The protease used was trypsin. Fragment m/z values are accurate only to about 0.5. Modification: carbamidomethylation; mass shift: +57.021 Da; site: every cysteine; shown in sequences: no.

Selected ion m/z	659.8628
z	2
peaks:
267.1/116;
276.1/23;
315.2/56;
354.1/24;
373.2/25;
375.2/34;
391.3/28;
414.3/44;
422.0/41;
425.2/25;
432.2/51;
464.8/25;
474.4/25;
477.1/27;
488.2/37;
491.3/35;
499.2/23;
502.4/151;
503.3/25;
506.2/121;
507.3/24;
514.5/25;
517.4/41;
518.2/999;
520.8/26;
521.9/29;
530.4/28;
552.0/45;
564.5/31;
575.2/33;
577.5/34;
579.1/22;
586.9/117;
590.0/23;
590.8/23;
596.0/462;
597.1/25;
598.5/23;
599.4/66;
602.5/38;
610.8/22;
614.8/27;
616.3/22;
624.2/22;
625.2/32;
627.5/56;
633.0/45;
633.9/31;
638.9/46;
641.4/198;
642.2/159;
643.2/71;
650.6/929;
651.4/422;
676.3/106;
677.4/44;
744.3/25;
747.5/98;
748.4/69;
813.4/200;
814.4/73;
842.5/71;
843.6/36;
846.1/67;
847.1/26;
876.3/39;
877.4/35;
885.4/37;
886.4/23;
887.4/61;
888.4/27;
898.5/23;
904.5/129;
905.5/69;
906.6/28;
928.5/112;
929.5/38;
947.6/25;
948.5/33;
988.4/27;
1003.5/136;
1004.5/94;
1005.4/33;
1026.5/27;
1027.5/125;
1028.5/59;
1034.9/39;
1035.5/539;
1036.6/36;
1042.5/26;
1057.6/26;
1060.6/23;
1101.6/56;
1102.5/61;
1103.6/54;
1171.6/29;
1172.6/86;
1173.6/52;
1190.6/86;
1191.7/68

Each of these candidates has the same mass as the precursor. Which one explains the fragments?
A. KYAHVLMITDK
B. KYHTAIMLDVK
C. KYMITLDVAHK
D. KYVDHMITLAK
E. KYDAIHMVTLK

Answer: D (KYVDHMITLAK).

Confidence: 99%
Peak assignments: p-H2O++ at 650.6; y10++ at 596.0; y7+ at 813.4; y9+ at 1027.5; b4+ at 506.2; b10++ or y10-H2O++ at 586.9; y8+ at 928.5; y6+ at 676.3; y10+ at 1190.6; b10+ at 1172.6; y7+ 13C at 814.4; y10+ 13C at 1191.7; b7+ at 887.4; y9+ 13C at 1028.5; b9+ at 1101.6; y4+ at 432.2; y6+ 13C at 677.4; y8+ 13C at 929.5; b4-H2O+ at 488.2; b3+ at 391.3; b7+ 13C at 888.4; b8+ at 988.4; b3-H2O+ at 373.2; b4+ 13C at 507.3